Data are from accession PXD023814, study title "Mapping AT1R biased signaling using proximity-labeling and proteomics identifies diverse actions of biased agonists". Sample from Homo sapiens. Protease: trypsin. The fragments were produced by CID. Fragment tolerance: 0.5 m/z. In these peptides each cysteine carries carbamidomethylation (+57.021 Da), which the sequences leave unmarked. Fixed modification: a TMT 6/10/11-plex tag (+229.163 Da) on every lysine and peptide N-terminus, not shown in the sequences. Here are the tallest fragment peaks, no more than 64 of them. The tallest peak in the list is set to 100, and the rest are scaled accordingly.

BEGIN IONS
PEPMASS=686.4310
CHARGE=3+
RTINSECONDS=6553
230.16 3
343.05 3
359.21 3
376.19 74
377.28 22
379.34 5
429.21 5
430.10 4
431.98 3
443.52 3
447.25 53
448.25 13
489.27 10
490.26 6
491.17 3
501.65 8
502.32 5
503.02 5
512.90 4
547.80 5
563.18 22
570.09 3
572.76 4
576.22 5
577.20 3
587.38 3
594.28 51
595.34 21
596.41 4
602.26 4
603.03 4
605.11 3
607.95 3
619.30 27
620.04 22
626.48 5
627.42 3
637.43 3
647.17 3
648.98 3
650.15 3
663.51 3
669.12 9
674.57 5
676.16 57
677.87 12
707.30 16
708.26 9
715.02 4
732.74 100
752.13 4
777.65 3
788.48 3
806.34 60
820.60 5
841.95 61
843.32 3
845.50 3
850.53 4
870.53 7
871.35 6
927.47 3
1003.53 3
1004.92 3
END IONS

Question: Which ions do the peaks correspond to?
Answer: 376.19 y1 +K, 447.25 y2 +A, 594.28 y3 +F, 707.30 y4 +I, 820.60 y5 +L, 637.43 y9++, 343.05 b1 +L, 563.18 b8++, 619.30 b9++ +L, 676.16 b10++ +L, 732.74 b11++ +I, 806.34 b12++ +F, 841.95 b13++ +A, 359.21 y1-NH3, 669.12 b4-H2O, 377.28 y1 M+1, 448.25 y2 M+1, 595.34 y3 M+1, 708.26 y4 M+1

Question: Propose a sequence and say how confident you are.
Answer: LTQDPIQVLLIFAK
Confidence: secure
Next best: n/a

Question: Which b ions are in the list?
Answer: b1, b8, b9, b10, b11, b12 and b13.

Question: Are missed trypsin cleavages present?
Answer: None were missed.

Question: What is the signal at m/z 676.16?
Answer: That's b10++ at m/z 676.16, in other words the first 10 residues (LTQDPIQVLL), charge 2+.